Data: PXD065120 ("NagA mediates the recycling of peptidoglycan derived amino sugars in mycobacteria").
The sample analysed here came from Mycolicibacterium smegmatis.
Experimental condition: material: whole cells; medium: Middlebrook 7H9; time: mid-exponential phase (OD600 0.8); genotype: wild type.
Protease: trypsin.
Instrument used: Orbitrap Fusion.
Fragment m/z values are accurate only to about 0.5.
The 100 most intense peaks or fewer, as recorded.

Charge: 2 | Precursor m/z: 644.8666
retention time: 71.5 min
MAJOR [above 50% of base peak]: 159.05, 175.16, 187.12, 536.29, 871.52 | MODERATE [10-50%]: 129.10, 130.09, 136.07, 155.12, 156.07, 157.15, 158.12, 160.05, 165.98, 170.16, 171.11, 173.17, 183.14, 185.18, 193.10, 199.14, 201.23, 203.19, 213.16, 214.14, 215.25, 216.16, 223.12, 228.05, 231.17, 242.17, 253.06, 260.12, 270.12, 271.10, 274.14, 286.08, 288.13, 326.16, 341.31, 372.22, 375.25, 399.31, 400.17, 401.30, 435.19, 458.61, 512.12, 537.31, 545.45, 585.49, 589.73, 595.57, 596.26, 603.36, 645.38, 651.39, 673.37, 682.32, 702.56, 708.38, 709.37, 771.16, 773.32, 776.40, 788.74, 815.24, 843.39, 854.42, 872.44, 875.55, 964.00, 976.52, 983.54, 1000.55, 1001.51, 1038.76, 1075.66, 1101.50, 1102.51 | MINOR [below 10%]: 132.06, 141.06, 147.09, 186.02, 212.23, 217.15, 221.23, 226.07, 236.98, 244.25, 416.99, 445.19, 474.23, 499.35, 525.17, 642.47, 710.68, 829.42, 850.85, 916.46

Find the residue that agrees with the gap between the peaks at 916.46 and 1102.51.
It works out to 186.05, which fits tryptophan (W) (residue mass 186.08).

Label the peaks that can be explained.
129.10 (y1-H2O); 130.09 (y1-NH3); 147.09 (y1); 159.05 (imm(W)); 187.12 (b2); 242.17 (y2-H2O); 260.12 (y2); 445.19 (y4); 474.23 (b4); 595.57 (y11^2+); 603.36 (y6); 702.56 (y7); 773.32 (b7); 916.46 (y9); 1102.51 (y10)

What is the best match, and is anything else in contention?
* VSWTLVSAGQLK | high
* VSTWLVSAGQLK | very low

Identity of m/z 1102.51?
The identity of the m/z 1102.51 peak is y10: the last 10 residues (WTLVSAGQLK), charge 1+.